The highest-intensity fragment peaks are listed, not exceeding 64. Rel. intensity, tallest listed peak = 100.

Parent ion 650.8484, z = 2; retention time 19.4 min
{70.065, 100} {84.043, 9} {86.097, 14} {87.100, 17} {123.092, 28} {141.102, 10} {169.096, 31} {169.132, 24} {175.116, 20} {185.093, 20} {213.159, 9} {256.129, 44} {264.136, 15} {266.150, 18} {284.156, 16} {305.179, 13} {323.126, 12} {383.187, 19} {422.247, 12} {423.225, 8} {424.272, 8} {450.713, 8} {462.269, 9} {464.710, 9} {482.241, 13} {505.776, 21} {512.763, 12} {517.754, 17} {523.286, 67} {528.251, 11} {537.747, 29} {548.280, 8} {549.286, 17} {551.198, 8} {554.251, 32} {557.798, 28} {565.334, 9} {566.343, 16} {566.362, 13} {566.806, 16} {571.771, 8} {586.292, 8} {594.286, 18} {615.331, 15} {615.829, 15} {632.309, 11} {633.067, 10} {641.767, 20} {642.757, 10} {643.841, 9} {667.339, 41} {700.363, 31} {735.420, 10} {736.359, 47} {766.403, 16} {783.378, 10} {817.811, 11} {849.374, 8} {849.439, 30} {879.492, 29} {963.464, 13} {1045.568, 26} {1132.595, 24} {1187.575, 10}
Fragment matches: 175.116 [y1 +R]; 548.280 [y4 +PEF]; 736.359 [y6 +ST]; 849.439 [y7 +L]; 1045.568 [y9 +PV]; 523.286 [y9++]; 1132.595 [y10 +S]; 566.806 [y10++]; 615.331 [y11++ +P]; 169.096 [b2 +AP]; 256.129 [b3 +S]; 565.334 [b6 +PVL]; 632.309 [y5-NH3]; 557.798 [y10-H2O++]; 141.102 [a2]; 185.093 [PS internal]; 213.159 [VL internal]; 70.065 [imm. P]; 84.043 [imm. E-H2O]; 86.097 [imm. L/I]; 615.829 [y11++ isotope]
Peptide: APSPVLSTPEFR (very strong)
Modified residues: none; Chemical formula: C59H93N15O18; Calculated monoisotopic mass: 1299.6823 Da; Matched intensity: 45%; Order not fixed by the main ion series: P4-V5, S7-T8, P9-F11

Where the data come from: The proteins were cleaved with trypsin. Fragmentation method: CID.